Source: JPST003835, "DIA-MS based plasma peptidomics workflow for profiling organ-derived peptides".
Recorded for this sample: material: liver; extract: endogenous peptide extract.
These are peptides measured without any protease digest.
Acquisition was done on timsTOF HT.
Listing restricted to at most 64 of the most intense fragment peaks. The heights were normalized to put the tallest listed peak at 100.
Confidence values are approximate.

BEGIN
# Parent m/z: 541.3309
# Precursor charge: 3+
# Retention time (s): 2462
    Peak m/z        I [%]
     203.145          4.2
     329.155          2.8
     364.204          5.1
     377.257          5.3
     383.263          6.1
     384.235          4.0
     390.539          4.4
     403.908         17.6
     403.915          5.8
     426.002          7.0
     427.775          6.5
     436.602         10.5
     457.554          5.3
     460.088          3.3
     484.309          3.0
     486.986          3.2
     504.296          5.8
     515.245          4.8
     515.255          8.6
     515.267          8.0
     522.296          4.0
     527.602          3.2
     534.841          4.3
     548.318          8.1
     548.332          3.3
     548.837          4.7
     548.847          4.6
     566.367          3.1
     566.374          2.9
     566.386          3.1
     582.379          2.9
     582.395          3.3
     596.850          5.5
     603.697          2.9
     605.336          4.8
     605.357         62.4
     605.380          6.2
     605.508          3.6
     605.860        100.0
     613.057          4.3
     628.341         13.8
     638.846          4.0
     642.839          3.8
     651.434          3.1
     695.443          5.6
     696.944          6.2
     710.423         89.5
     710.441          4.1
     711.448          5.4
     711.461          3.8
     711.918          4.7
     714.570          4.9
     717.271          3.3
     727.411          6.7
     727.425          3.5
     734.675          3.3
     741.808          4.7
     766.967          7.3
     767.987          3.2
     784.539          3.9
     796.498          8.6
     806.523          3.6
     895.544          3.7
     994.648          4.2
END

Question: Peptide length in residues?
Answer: A total of 15 residues.

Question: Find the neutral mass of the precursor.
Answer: Taking the proton mass 1.00728 off the m/z and then multiplying by 3 gives 1620.971 Da.

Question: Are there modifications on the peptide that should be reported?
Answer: No, none.

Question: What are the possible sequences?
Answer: RGDSVIVVLRNPLIA
Est. probability: 99%
Other candidates: none close

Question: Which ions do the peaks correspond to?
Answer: b3 at 329.155, b7 2+ at 364.204, int(LRN) at 384.235, b5 at 515.255, b10 2+ at 548.332, b11-NH3 2+ at 596.850, b11 2+ at 605.357, b6 at 628.341, b13 2+ at 710.423, b7 at 727.411, b14 2+ at 766.967, y7 at 796.498, y9 at 994.648

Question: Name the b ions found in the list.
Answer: b3, b5, b6, b7, b10, b11, b13 and b14.

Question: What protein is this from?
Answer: Small nuclear ribonucleoprotein Sm D2 (Snrpd2, P62317), residues 102 to 116.

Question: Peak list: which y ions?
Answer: y7 and y9.

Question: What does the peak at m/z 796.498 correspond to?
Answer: m/z 796.498 is y7: the last 7 residues (LRNPLIA), charge 1+.